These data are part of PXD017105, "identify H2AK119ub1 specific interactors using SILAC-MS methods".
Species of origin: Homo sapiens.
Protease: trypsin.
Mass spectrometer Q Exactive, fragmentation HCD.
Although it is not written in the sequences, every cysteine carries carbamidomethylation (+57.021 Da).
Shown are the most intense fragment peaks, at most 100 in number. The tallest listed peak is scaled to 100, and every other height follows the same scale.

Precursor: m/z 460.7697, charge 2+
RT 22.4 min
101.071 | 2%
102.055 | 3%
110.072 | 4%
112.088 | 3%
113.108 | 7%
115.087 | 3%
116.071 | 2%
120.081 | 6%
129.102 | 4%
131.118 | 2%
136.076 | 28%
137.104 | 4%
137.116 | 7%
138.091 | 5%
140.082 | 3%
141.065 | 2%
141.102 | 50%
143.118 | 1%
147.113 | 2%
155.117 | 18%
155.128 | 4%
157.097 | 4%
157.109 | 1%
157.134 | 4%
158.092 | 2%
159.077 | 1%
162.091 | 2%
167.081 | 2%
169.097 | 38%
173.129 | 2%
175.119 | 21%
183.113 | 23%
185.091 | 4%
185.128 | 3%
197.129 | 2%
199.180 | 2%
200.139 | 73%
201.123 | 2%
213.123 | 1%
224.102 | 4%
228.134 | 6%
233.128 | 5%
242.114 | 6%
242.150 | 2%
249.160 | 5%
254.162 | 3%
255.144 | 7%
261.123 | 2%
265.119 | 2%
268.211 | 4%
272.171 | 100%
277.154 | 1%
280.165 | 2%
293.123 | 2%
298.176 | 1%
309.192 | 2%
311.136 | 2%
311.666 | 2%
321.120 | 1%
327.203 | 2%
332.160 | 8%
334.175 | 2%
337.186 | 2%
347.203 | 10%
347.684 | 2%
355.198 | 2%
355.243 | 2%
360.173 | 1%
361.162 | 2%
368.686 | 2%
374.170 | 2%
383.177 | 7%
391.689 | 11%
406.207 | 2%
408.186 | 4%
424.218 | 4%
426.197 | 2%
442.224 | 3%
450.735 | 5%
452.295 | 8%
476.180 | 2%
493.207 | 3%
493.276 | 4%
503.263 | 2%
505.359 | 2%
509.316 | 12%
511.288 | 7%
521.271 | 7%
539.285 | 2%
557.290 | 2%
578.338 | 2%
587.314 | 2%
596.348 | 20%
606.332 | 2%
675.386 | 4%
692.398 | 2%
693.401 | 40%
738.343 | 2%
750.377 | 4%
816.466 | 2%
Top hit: NLPSGPSLK(+8) (prob. 99%)
PTMs: a heavy SILAC label on K9
Precursor error: +3.3 ppm
Intensity explained: 30%
Protein match: DNA-directed RNA polymerase I subunit RPA2 (POLR1B, Q9H9Y6)
Position in protein: 9-17
Organism: Homo sapiens
Stretches of unproven order: N1-L2
Explained peaks: 200.139 = a2, 693.401 = y7, 596.348 = y6, 509.316 = y5, 347.203 = y7++, 452.295 = y4, 137.116 = y1-H2O, 242.114 = int(PSG), 228.134 = b2, 224.102 = int(PSG-H2O), 268.211 = y2, 155.128 = y1, 675.386 = y7-H2O, 539.285 = int(PSGPSL), 426.197 = int(PSGPS), 280.165 = int(LPS-H2O), 355.198 = int(LPSG), 578.338 = y6-H2O, 355.243 = y3, 298.176 = int(LPS)